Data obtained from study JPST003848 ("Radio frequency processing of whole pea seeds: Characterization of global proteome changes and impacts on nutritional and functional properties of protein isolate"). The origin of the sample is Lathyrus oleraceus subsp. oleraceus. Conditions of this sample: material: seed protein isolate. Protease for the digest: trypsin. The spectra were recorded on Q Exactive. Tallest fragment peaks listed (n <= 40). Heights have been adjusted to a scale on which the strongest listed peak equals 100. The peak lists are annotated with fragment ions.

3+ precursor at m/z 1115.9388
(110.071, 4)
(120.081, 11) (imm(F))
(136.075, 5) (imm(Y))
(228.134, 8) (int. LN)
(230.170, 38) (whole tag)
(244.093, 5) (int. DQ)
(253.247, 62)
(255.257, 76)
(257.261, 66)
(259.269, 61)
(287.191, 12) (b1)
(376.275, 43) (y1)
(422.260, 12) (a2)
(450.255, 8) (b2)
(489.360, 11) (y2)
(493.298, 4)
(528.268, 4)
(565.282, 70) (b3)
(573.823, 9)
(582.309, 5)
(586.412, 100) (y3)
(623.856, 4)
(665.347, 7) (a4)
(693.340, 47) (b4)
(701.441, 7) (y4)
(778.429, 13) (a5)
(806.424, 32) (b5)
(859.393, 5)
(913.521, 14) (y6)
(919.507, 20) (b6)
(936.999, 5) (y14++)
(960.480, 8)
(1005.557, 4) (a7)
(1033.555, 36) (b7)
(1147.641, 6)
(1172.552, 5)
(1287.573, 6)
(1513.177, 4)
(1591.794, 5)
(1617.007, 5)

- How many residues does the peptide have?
  Number of residues: 25.

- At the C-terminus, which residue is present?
  Lysine, written K.

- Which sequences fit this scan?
  - (tmt)-GYDQLLNLVLDEAVEFLRDPDDPLK(tmt) (prob. 99%)